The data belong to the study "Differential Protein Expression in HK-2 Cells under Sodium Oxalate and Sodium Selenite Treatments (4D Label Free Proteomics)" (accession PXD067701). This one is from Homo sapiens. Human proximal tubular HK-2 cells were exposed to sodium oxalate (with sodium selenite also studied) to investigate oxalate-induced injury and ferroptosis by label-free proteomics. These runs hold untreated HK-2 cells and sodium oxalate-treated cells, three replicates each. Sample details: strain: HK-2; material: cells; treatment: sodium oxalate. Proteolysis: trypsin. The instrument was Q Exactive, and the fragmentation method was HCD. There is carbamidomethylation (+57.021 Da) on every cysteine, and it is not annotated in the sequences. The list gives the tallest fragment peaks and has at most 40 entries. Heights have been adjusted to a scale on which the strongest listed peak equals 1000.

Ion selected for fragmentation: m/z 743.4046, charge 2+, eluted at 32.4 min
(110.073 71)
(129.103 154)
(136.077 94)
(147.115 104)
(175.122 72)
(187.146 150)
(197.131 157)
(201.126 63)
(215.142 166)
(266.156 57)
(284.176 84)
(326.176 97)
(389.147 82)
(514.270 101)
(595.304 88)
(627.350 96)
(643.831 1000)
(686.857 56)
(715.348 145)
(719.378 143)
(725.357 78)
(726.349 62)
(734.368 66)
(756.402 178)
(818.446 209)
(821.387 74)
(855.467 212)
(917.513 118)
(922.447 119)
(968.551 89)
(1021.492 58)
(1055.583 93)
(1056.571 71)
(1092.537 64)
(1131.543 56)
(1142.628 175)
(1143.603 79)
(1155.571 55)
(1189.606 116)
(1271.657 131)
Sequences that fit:
* ITESSLVEITEHK [near certain]
PTMs: none
Molecular formula: C64H108N16O24
Share of listed intensity explained: 42%
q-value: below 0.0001
Protein match: Protein SCAF11 (SCAF11, Q99590)
Protein's organism: Homo sapiens
Observed mass: 1484.795 Da
Residues the ladder does not order: T10-E11
Peak annotations:
- 855.467: y7
- 756.402: y6
- 1142.628: y10
- 215.142: b2
- 197.131: b2-18
- 129.103: y1-18
- 187.146: a2
- 1271.657: y11
- 147.115: y1
- 514.270: y4
- 326.176: b3-18
- 627.350: y5
- 1055.583: y9
- 968.551: y8
- 284.176: y2
- 110.073: imm H
- 686.857: y12^2